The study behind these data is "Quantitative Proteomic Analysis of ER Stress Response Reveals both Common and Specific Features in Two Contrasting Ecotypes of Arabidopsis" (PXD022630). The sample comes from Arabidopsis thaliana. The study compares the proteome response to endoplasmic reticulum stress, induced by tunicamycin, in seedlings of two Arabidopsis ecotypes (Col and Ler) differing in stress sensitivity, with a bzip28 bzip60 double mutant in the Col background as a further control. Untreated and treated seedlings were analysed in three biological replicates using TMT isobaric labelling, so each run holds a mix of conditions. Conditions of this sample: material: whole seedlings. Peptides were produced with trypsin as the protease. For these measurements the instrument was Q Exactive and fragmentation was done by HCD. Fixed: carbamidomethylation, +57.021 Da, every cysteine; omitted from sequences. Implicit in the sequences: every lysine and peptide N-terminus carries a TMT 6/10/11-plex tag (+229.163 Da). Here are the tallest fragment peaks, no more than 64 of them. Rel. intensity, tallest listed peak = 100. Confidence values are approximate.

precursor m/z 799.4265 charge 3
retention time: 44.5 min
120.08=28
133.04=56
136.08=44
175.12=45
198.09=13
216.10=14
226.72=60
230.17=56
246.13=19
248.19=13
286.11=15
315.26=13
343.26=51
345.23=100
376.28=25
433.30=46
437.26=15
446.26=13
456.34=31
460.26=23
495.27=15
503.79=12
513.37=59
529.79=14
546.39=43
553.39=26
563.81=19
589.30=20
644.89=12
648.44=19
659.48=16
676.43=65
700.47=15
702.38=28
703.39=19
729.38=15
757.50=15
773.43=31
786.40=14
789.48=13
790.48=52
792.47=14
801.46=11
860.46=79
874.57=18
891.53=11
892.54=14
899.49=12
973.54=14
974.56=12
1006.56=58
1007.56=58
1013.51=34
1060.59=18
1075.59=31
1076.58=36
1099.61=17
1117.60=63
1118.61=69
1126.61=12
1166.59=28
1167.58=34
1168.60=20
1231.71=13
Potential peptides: {"LLGYNTDCIGSISAIEDGLR": "high, 99%"}
Mods: only the fixed ones
Error: +13.4 ppm
Matched intensity: 61%
Backbone bonds with an ion: 18 of 19
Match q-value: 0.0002
Precursor neutral mass: 2395.258 Da
Peak labels: 133.04 imm. C(cam); 136.08 imm. Y; 175.12 y1; 198.09 internal NT-H2O; 216.10 internal NT; 230.17 intact tag; 315.26 a1; 343.26 b1; 345.23 y3; 456.34 b2; 460.26 y4; 513.37 b3; 589.30 y5; 648.44 a4; 676.43 b4; 702.38 y6; 703.39 y6 iso1; 773.43 y7; 790.48 b5; 860.46 y8; 891.53 b6; 973.54 y9; 974.56 y9 iso1; 1006.56 b7; 1007.56 b7 iso1; 1060.59 y10; 1117.60 y11; 1118.61 y11 iso1; 1166.59 b8